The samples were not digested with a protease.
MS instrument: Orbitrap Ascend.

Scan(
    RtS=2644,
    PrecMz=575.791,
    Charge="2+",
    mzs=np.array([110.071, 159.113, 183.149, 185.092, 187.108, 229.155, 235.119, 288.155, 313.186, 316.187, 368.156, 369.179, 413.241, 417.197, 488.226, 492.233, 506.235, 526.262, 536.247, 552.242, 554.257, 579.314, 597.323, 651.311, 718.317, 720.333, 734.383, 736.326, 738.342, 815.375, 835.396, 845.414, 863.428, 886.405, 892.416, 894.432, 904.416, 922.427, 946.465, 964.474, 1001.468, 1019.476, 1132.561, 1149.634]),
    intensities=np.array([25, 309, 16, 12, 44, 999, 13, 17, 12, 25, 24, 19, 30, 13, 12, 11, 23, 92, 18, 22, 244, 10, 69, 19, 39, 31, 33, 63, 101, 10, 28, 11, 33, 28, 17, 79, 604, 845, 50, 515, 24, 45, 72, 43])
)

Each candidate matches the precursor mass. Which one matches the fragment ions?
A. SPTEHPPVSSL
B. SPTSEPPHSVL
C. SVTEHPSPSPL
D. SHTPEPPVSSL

Option: C; peptide: SVTEHPSPSPL. Matched fragment ions of the b and y series: 4 for A, 3 for B, 16 for C and 3 for D.

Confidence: 0.99
Identified fragments: Imm-H at 110.071, a2 at 159.113, internal-PS at 185.092, b2 at 187.108, y2 at 229.155, internal-HP at 235.119, b3 at 288.155, y3 at 316.187, internal-TEH at 368.156, internal-PSPS at 369.179, y4 at 413.241, b4 at 417.197, a5 at 526.262, b5-18 at 536.247, b5 at 554.257, y6-18 at 579.314, y6 at 597.323, b6 at 651.311, b7-18 at 720.333, y7 at 734.383, b7 at 738.342, b8 at 835.396, y8-18 at 845.414, y8 at 863.428, a9 at 894.432, b9-18 at 904.416, b9 at 922.427, y9-18 at 946.465, y9 at 964.474, b10-18 at 1001.468, b10 at 1019.476